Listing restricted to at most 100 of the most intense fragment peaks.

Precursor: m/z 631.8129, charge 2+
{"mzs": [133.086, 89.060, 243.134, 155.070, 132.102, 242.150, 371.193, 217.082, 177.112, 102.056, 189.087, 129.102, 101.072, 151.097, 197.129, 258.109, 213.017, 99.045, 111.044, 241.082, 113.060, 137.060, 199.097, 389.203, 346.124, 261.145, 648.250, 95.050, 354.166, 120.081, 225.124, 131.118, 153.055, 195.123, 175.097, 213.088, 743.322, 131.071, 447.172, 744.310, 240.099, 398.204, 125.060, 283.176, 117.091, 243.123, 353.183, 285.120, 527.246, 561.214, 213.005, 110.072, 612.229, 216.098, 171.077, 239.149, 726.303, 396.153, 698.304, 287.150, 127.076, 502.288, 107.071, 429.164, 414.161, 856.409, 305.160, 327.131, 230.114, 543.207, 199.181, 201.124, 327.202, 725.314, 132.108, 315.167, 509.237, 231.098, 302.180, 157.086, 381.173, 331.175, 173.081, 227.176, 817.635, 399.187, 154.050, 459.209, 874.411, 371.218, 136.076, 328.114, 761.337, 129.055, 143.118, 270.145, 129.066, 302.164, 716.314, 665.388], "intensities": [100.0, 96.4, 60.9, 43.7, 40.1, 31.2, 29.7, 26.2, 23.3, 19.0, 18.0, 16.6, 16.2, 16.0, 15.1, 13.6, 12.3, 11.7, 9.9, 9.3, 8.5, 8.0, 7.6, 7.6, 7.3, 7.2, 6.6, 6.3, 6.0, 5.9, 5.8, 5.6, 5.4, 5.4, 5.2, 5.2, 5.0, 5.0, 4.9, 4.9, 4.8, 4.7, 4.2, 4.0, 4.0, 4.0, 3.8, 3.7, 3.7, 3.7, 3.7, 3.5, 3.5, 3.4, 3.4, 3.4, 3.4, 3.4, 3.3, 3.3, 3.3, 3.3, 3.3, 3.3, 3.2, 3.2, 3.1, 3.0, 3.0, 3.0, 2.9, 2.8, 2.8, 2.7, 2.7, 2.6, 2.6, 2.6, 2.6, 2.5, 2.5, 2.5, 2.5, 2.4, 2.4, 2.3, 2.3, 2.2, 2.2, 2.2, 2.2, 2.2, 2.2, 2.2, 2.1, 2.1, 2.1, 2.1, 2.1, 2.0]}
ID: SEETNSILQEL (prob. 0.99)
Precursor error: +5.9 ppm | Bonds covered: 9 of 10 | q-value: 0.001 | Precursor neutral mass: 1261.611 Da
Fragment matches:
imm(Q): 101.072
imm(E): 102.056
y1: 132.102
a2: 189.087
b2: 217.082
y2-H2O: 243.134
y2: 261.145
internal-NSI: 315.167
b3-H2O: 328.114
b3: 346.124
y3-H2O: 371.193
y3: 389.203
b4-H2O: 429.164
b4: 447.172
y4: 502.288
b5-H2O: 543.207
b5: 561.214
b6: 648.250
b7-H2O: 743.322
b7-NH3: 744.310
b7: 761.337
b8-H2O: 856.409
b8: 874.411

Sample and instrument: The sample derives from Homo sapiens. The study examines how knocking out single genes of the HLA class I antigen processing and presentation machinery (B2M, TAP1, TAP2, TAPBP, IRF2, PDIA3, ERAP1, GANAB, SPPL3, CANX, CALR) in isogenic HAP1 cells changes the presented immunopeptidome compared with wild type cells. Three biological replicates per clone were immunoprecipitated for HLA-I peptides and measured by DDA and DIA, alongside shotgun proteomics. Proteolytic digestion was not part of the sample preparation. The mass spectrometer used was Q Exactive HF, with HCD as the fragmentation method.